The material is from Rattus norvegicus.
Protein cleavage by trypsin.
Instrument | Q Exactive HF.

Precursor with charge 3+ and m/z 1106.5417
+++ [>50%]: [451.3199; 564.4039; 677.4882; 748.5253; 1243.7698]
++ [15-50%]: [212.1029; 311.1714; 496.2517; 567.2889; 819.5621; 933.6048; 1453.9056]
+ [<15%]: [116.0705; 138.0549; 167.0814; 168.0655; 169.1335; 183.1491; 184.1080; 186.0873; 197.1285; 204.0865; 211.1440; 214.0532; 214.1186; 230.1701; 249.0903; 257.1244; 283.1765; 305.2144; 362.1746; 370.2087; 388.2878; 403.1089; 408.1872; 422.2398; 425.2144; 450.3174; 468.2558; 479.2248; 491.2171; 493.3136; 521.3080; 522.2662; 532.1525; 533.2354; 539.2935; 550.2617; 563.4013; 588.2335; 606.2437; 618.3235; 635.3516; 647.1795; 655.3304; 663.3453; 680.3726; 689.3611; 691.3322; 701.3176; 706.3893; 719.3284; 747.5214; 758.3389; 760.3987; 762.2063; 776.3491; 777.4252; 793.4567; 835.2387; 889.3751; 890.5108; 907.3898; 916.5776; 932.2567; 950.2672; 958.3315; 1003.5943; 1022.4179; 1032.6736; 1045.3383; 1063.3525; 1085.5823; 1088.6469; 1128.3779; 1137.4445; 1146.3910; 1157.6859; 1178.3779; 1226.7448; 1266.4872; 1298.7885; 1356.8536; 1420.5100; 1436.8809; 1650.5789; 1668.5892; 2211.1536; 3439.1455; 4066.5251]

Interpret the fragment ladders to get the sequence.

Precursor at m/z 1106.5417 and 3+, hence neutral mass 3316.603 Da.

Reading from the C-terminal end, the y series starts at water plus a proton (19.018):
y1 451.3199: +432.3021 = K(+304.21)
y2 564.4039: +113.0840 = L/I
y3 677.4882: +113.0843 = L/I
y4 748.5253: +71.0371 = A
y5 819.5621: +71.0368 = A
y6 933.6048: +114.0427 = N
y7 1032.6736: +99.0688 = V
y9 1243.7698: +211.0962 = a gap, perhaps N + P
y10 1356.8536: +113.0838 = L/I
y11 1453.9056: +97.0520 = P
Beyond the last y ion, up to the whole peptide (MH+): 1863.70 = a gap that this step does not resolve

b series, reading in from the N-terminus, initial value a proton (1.007):
b2 249.0903: +248.0830 = a gap, perhaps M(+15.99) + T
b3 362.1746: +113.0843 = L/I
b4 491.2171: +129.0425 = E
b5 606.2437: +115.0266 = D
b6 719.3284: +113.0847 = L/I
b7 776.3491: +57.0207 = G
b8 907.3898: +131.0407 = M
b9 1022.4179: +115.0281 = D
b10 1137.4445: +115.0266 = D
b11 1266.4872: +129.0427 = E
b ion 1668.5892: +402.1020 = a gap that this step does not resolve

Between the cleavages of b 1668.5892 and y 1453.9056, by the precursor mass: 196.12 = a gap, perhaps P + V

Sequence with mass gaps: <248.0830>LEDLGMDDE<402.1020><196.12>PL<211.0962>VNAALLK[TMTpro]. L = Leu or Ile.

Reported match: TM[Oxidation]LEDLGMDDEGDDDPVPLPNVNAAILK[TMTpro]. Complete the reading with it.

TM[Oxidation] accounts for the 248.0830 gap (calc. 248.083).
GDDD accounts for the 402.1020 gap (calc. 402.102).
PV accounts for the 196.12 gap (calc. 196.121).
PN accounts for the 211.0962 gap (calc. 211.096).
Its calculated mass is 3316.602 Da, and the precursor gives 3316.603.

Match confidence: almost certain
Ion assignments:
internal-PV-CO: 169.1335
internal-PL-CO: 183.1491
internal-PN-CO: 184.1080
internal-NA: 186.0873
internal-PV: 197.1285
internal-PL: 211.1440
internal-PN: 212.1029
internal-NV: 214.1186
b2: 249.0903
internal-NAA: 257.1244
tag ion: 305.2144
internal-PNV: 311.1714
b3: 362.1746
internal-NAAI: 370.2087
internal-GDDD: 403.1089
internal-PLPN: 422.2398
internal-PNVN: 425.2144
y1: 451.3199
b4: 491.2171
internal-PNVNA: 496.2517
internal-PLPNV: 521.3080
y2: 564.4039
internal-PNVNAA: 567.2889
b5-H2O: 588.2335
b5: 606.2437
internal-PLPNVN: 635.3516
b6-CH4SO: 655.3304
y3: 677.4882
a6: 691.3322
b6-H2O: 701.3176
b6: 719.3284
y4: 748.5253
b7-H2O: 758.3389
b7: 776.3491
y5: 819.5621
b8-H2O: 889.3751
b8: 907.3898
y6-NH3: 916.5776
y6: 933.6048
b9: 1022.4179
y7: 1032.6736
b10: 1137.4445
y9-NH3: 1226.7448
y9: 1243.7698
b11: 1266.4872
y10: 1356.8536
y11-NH3: 1436.8809
y11: 1453.9056
b15-H2O: 1650.5789
b15: 1668.5892